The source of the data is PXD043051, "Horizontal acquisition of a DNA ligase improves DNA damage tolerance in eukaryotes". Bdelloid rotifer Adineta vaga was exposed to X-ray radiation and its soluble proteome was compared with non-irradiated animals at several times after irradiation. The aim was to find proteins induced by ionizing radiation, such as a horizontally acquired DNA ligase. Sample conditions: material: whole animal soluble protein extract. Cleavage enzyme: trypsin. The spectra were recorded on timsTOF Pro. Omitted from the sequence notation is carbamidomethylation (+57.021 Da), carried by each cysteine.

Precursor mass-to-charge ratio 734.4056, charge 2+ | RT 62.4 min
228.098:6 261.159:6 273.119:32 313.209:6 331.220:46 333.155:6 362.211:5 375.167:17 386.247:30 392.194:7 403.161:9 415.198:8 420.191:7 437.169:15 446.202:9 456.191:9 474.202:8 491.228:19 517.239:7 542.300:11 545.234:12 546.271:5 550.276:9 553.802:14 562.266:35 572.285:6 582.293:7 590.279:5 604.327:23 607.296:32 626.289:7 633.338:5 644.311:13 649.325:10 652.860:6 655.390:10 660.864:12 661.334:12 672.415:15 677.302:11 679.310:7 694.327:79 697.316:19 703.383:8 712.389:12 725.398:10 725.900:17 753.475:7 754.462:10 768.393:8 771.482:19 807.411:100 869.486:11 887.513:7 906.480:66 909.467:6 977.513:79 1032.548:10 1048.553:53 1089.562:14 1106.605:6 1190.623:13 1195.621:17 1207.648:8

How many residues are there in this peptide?
Its length is 12 residues.

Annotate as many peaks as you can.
{"261.159": "b2", "313.209": "y2-H2O", "331.220": "y2", "362.211": "b3", "386.247": "y6²⁺", "437.169": "internal TGYD", "542.300": "y4-NH3", "553.802": "y9²⁺", "582.293": "b5", "604.327": "y10²⁺", "655.390": "y5-NH3", "660.864": "y11²⁺", "672.415": "y5", "679.310": "b6-H2O", "697.316": "b6", "725.398": "prec-H2O²⁺", "725.900": "prec-NH3²⁺", "753.475": "y6-H2O", "754.462": "y6-NH3", "771.482": "y6", "869.486": "y7-NH3", "909.467": "b8", "1032.548": "y8-NH3", "1089.562": "y9-NH3", "1106.605": "y9", "1190.623": "y10-NH3", "1207.648": "y10"}

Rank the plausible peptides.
{"FLTGYDVLLDRR": "very high"}
Another precursor seems to contribute: SNAFAAVISGNFNR, charge 2, m/z 734.37; its peaks: b3 273.119, b4 420.191, b5 491.228, y4 550.276, b6 562.266, y5 607.296, b7 661.334, y6 694.327, y7 807.411, y8 906.480, y9 977.513, y10 1048.553, y11 1195.621